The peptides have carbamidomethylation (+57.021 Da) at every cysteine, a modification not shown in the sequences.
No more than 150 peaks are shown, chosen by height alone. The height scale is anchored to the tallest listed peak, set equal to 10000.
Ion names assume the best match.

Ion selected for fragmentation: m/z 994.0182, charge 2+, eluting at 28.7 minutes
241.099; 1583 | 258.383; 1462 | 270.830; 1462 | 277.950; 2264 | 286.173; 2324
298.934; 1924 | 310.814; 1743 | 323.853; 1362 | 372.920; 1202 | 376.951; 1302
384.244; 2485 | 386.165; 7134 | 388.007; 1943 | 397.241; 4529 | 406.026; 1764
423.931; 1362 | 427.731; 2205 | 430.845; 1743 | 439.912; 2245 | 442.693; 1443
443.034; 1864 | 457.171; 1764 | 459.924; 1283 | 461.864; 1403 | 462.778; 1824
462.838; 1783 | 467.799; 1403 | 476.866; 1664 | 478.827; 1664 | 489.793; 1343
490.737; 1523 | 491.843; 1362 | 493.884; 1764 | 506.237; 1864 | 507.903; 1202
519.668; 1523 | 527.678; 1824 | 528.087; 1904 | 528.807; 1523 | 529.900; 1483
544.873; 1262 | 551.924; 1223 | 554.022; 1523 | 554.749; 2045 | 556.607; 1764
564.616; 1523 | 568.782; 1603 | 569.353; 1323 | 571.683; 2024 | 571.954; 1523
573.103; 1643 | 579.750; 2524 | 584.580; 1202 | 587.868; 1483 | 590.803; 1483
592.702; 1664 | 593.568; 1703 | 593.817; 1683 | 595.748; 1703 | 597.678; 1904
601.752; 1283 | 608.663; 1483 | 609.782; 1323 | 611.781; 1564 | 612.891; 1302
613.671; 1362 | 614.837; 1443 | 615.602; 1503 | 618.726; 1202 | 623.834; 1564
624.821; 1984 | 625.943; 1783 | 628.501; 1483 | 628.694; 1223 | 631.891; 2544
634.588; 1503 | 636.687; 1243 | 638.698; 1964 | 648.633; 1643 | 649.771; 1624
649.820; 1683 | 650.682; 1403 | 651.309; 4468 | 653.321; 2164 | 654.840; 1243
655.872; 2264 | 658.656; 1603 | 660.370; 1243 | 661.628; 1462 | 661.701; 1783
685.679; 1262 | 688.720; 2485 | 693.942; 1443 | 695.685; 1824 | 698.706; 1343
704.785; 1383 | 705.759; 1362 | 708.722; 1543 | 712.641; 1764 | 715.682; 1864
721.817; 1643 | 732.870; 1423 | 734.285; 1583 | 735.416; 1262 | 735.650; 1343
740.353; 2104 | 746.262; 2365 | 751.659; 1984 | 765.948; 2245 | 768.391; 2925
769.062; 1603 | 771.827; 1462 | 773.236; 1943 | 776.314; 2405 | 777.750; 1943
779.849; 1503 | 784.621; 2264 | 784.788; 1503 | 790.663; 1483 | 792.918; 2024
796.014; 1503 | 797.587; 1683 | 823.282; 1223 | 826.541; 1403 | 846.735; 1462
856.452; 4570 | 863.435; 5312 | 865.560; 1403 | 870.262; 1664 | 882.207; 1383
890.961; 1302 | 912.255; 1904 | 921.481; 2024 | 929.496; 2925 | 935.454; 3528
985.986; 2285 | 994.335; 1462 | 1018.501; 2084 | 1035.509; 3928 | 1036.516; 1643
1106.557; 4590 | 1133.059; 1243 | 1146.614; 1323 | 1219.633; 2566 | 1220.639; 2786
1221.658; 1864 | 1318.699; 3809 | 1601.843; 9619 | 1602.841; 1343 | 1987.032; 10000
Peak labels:
863.44,y7
1035.51,y9 +TA
1106.56,y10 +A
1219.63,y11 +L
1318.70,y12 +V
1601.84,y15 +PSV
929.50,y17++ +QQ
386.17,b3 +(ac)-SQQ
768.39,b7
1018.50,y9-NH3
792.92,y15-NH3++
856.45,y16-H2O++
651.31,b6-H2O
1036.52,y9 M+1
1220.64,y11 M+1
1602.84,y15 M+1
ID: (ac)-SQQPSVVLATASYDHTIK
Probability correct: 90%
Other candidates: none close
Elemental formula: C87H139N23O30
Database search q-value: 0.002
Observed mass: 1986.022 Da

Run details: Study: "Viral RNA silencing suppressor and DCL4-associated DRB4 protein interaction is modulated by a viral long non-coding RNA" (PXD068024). Sampled organism(s): Nicotiana benthamiana. Sample details: material: leaf; treatment: TurboID-EYFP-p14 (bait); extract: streptavidin enrichment of biotinylated proteins; dose: 200 µM biotin; time: 40 h post-infiltration plus 6 h biotin; method: timsTOF Pro 2, DDA. Digestion enzyme: trypsin.